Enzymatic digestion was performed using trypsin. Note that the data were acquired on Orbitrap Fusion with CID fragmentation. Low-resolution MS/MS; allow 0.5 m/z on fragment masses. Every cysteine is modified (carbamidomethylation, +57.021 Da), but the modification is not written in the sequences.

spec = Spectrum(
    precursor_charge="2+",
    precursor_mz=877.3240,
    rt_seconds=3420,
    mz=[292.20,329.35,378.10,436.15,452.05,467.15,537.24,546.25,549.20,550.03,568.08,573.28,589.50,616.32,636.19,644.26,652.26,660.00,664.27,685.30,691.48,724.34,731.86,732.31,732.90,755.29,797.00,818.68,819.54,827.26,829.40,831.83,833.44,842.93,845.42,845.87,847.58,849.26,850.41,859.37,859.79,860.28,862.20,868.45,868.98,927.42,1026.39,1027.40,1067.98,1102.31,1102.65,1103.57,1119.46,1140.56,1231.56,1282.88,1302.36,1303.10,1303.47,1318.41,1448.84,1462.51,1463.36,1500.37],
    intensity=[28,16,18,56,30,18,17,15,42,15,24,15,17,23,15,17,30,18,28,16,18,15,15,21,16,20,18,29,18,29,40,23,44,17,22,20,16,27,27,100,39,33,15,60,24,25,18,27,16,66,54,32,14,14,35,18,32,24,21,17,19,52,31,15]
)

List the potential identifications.
1. YQCAECDYDLCEK: confident, 99%

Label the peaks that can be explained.
y3 436.15, y4 549.20, y5 664.27, y6 827.26, y8 1102.31, y9 1231.56, y9(2+) 616.32, y10 1302.36, y11 1462.51, y11(2+) 731.86, b2 292.20, b3 452.05, b5 652.26, b7 927.42, b10 1318.41, prec-H2O(2+) 868.45, y4 iso1 550.03, y11 iso1 1463.36

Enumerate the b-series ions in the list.
b2, b3, b5, b7 and b10.

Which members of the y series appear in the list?
y3, y4, y5, y6, y8, y9, y10 and y11.